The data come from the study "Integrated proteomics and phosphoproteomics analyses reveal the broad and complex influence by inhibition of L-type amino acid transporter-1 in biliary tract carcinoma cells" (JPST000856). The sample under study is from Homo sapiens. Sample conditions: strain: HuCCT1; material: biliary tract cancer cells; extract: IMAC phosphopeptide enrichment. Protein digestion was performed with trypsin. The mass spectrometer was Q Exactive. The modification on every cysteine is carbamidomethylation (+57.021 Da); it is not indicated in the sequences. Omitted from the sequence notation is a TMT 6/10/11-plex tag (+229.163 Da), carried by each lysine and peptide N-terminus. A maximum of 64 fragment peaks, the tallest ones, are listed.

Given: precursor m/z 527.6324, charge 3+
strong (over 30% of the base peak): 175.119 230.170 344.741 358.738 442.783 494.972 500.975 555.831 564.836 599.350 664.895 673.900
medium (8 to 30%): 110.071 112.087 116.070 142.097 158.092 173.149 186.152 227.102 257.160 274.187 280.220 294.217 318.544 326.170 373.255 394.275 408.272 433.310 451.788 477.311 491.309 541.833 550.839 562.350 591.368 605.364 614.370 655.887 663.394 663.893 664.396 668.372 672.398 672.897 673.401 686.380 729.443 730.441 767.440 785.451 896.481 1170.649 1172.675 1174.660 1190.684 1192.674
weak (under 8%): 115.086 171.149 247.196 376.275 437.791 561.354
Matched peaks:
175.119	y1
274.187	y2
373.255	y3
599.350	y5
294.217	b1++
358.738	b2++
408.272	b3++
158.092	y1-NH3
257.160	y2-NH3
668.372	y6-H3PO4
767.440	y7-H3PO4
896.481	y8-H3PO4
442.783	b4-H3PO4++
491.309	b5-H3PO4++
555.831	b6-H3PO4++
605.364	b7-H3PO4++
494.972	precursor-H3PO4+++
326.170	internal PEV
112.087	imm. R-NH3
230.170	intact tag
Putative peptide: KEVS[Phospho]PEVVR
Assignment confidence: secure
Modifications: phosphorylation on S4
Formula: C61[13C]8H120N15[15N]2O22P
Monoisotopic mass: 1579.8741 Da
Matched intensity: 44%
Observed mass: 1579.875 Da